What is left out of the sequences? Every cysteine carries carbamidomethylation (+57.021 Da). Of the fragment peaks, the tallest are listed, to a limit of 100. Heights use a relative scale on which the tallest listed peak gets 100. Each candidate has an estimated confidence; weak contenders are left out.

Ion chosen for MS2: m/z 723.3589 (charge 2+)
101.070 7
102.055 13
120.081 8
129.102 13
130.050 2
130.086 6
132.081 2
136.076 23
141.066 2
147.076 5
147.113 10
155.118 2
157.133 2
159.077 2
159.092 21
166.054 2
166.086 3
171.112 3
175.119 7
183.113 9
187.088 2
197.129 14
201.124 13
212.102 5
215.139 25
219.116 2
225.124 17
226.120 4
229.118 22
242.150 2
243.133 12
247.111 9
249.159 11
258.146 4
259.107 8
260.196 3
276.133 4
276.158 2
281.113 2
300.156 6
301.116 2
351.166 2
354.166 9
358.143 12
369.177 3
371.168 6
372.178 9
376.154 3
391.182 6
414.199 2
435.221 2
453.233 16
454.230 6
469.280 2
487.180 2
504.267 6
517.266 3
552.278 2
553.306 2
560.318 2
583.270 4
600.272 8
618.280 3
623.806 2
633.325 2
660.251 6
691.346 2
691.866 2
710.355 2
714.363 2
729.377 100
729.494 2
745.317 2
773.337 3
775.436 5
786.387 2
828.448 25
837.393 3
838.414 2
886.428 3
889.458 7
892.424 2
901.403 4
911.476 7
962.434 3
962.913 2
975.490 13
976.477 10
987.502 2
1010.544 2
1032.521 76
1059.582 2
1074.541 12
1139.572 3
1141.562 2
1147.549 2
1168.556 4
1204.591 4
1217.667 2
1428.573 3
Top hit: ELEVM[+15.9949]VPQLDEK
Posterior probability: 90%
Modifications: oxidation on M5
Elemental formula: C62H104N14O23S
Calculated mass: 1444.7119 Da
Intensity explained: 46%
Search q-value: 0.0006
Source protein: Dynein heavy chain at 16F (Dhc16F, Q9VWZ3)
Neutral mass: 1444.703 Da
Residues the ladder does not order: E1-L2, P7-Q8
Peak annotations: 101.070 [immonium Q], 102.055 [a1], 129.102 [y1-H2O], 130.086 [y1-NH3], 147.113 [y1], 215.139 [a2], 225.124 [b2-H2O], 243.133 [b2], 258.146 [y2-H2O], 276.158 [y2], 354.166 [b3-H2O], 358.143 [internal-EVM[+15.9949]-H2O], 372.178 [b3], 376.154 [internal-EVM[+15.9949]], 391.182 [y3], 453.233 [b4-H2O], 454.230 [internal-PQLD], 504.267 [y4], 583.270 [internal-PQLDE], 600.272 [b5-H2O], 618.280 [b5], 714.363 [p-H2O^2], 729.377 [y6], 828.448 [y7], 975.490 [y8], 1074.541 [y9]
Probable second peptide in the scan: IDANPCCIEILK, 2+, precursor 723.36. Ions: 229.118 [b2], 260.196 [y2], 300.156 [b3], 414.199 [b4], 775.436 [y6], 1032.521 [y8]

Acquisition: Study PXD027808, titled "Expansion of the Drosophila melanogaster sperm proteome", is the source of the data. The sample originates from Drosophila melanogaster. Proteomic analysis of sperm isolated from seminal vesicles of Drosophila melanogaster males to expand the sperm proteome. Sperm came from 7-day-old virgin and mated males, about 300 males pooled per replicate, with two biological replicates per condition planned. The sample: strain: w1118; material: sperm from seminal vesicles; time: 7 days old; medium: cornmeal medium. Cleaved with trypsin. Acquired on Q Exactive.